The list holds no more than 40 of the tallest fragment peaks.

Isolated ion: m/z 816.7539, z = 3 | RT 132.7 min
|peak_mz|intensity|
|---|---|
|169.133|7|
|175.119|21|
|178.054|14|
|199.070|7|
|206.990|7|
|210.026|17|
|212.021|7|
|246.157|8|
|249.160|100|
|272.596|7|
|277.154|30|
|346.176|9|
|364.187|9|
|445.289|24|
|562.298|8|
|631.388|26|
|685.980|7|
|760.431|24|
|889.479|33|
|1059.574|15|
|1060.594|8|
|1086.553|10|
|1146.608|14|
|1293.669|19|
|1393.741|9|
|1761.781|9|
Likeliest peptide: LYSETPLHDVFSGLEESVAKAR [0.99]
Chemical formula: C109H170N28O36 | Calculated monoisotopic mass: 2447.2333 Da | Intensity explained: 78% | Bond coverage: 11 of 21 | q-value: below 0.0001 | Source protein: Uncharacterized protein (LtaPh_2209500, A0A640KGX4) | Position in protein: 441-462 | Order not shown by the fragments: L1-Y2, E4-V10, G13-L14, S17-V18, A19-K20
Fragment matches: 175.119: y1; 246.157: y2; 445.289: y4; 631.388: y6; 760.431: y7; 889.479: y8; 1059.574: y10; 1146.608: y11; 1293.669: y12; 1086.553: y20++; 277.154: b2; 364.187: b3; 346.176: b3-H2O; 249.160: a2; 562.298: PLHDV internal

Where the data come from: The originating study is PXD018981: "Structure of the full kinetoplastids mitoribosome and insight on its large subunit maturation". Organisms in this study: Leishmania tarentolae and Trypanosoma cruzi cruzi. Cryo-EM study of mitoribosomes purified from the kinetoplastid parasites Leishmania tarentolae and Trypanosoma cruzi. Proteomics of the purified mitoribosome samples identifies their protein composition. The two species are analysed separately, without a treatment comparison. The digest was prepared with trypsin. Acquired on Q Exactive with HCD.